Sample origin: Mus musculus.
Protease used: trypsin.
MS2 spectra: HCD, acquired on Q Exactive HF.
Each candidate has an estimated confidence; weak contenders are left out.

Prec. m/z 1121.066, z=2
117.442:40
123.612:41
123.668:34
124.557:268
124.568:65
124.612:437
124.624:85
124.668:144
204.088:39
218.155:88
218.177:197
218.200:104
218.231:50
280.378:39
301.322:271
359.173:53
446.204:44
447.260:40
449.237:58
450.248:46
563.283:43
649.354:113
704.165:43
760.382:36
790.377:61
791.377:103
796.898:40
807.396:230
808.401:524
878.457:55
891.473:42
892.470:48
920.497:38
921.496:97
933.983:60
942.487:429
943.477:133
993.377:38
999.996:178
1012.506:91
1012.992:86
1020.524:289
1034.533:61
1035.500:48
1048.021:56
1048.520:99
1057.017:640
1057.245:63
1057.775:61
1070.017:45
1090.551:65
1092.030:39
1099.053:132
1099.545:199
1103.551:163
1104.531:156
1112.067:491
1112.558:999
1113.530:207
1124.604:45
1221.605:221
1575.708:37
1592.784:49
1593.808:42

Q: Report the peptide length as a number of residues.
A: Its length is 18 residues.

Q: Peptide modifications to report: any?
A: No modification to report.

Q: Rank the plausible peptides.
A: LEDLHRRWDELETTTQAK
Posterior probability: 99%

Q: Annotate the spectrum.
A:
447.260 y4
649.354 y6
760.382 y7-18
796.898 b12^2
808.401 y13-18^2
891.473 y8
920.497 b7
933.983 y15-17^2
942.487 y15^2
999.996 y16^2
1012.506 b16^2
1020.524 y9
1048.021 b17^2
1048.520 b17^2 M+1
1112.067 parent-18^2
1112.558 parent-17^2
1221.605 b9
1592.784 b12

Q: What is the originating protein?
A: Spectrin beta chain (Sptbn2, Q68FG2), residues 1358 to 1375.

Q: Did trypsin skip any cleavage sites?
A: 2, located after R6 and R7.